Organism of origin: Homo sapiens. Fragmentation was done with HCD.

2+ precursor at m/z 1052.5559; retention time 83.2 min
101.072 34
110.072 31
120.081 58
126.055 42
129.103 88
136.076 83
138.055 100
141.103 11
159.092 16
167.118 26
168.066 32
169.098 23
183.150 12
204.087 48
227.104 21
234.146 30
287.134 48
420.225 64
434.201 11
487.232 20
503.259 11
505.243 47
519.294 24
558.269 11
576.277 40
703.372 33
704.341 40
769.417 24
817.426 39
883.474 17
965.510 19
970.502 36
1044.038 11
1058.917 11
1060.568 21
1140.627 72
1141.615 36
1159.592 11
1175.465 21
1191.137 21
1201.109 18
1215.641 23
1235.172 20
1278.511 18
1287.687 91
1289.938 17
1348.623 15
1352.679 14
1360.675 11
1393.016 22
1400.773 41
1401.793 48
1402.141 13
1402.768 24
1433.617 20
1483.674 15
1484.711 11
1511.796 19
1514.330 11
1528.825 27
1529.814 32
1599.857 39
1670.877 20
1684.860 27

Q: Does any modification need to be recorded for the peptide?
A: No, there is none to report.

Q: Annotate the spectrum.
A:
- 234.146: y2 +SK
- 420.225: y3 +W
- 519.294: y4 +V
- 883.474: y7 +NHL
- 970.502: y8 +S
- 1140.627: y10 +GL
- 1287.687: y11 +F
- 1400.773: y12 +I
- 1528.825: y13 +Q
- 1599.857: y14 +A
- 1670.877: y15 +A
- 287.134: b3 +SAQ
- 434.201: b4 +F
- 505.243: b5 +A
- 576.277: b6 +A
- 704.341: b7 +Q
- 817.426: b8 +I
- 1684.860: b16
- 129.103: y1-H2O
- 1511.796: y13-NH3
- 487.232: b5-H2O
- 558.269: b6-H2O
- 1044.038: p-NH3++
- 101.072: imm(Q)
- 110.072: imm(H)
- 120.081: imm(F)
- 159.092: imm(W)

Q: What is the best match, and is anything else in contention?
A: SAQFAAQIFGLSNHLVWSK
Estimated confidence: 99%

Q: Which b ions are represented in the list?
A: b3, b4, b5, b6, b7, b8 and b16.